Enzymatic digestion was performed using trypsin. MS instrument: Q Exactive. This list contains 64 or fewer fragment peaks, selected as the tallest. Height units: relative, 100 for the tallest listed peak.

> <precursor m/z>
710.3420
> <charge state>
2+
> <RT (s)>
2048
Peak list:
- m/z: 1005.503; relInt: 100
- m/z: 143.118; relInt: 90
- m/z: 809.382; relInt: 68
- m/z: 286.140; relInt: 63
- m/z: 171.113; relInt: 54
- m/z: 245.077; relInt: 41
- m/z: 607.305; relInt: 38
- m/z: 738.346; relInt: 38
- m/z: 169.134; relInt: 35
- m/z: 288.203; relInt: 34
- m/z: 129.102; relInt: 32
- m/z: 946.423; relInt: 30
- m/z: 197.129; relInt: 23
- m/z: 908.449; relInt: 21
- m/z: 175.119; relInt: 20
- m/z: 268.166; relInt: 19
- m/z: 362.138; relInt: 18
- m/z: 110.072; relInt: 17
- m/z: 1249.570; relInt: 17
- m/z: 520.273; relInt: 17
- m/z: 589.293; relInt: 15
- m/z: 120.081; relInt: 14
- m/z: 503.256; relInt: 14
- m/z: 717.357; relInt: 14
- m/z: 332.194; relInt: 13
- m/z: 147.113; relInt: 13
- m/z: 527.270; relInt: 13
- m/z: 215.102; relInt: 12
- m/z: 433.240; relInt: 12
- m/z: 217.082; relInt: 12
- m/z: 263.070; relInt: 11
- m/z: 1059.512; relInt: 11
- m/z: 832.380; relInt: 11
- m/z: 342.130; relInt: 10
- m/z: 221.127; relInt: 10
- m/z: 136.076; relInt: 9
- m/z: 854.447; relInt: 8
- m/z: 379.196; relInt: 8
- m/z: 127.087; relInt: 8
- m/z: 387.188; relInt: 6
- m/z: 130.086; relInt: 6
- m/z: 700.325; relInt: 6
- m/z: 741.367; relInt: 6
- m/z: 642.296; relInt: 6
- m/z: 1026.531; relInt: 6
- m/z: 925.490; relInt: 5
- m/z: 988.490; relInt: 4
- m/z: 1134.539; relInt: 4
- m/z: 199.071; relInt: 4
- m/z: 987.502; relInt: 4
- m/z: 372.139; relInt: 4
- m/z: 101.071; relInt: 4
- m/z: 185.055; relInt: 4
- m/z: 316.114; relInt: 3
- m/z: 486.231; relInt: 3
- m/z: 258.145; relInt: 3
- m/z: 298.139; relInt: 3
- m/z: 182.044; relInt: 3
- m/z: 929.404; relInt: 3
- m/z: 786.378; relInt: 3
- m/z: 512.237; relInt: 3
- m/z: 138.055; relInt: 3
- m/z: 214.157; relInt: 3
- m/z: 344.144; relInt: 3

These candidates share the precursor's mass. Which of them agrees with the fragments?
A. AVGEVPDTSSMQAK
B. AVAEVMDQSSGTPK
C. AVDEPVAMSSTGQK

C fits best.

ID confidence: 0.99
Peaks accounted for: 147.113 y1, 332.194 y3, 433.240 y4, 520.273 y5, 607.305 y6, 738.346 y7, 809.382 y8, 908.449 y9, 1005.503 y10, 503.256 y10^2+, 1134.539 y11, 1249.570 y12, 171.113 b2, 286.140 b3, 512.237 b5, 129.102 y1-H2O, 130.086 y1-NH3, 589.293 y6-H2O, 987.502 y10-H2O, 143.118 a2, 258.145 a3, 169.134 int. PV-CO, 197.129 int. PV, 217.082 int. DE-CO, 245.077 int. DE, 268.166 int. PVA, 342.130 int. DEP, 344.144 int. VDE, 101.071 imm(Q)
Probable co-eluting peptide: VDM(+15.99)INDQGEDIR, 2+, precursor 710.82. Ions: 175.119 y1, 215.102 b2, 288.203 y2, 362.138 b3, 717.357 y6, 832.380 y7, 946.423 y8, 1059.512 y9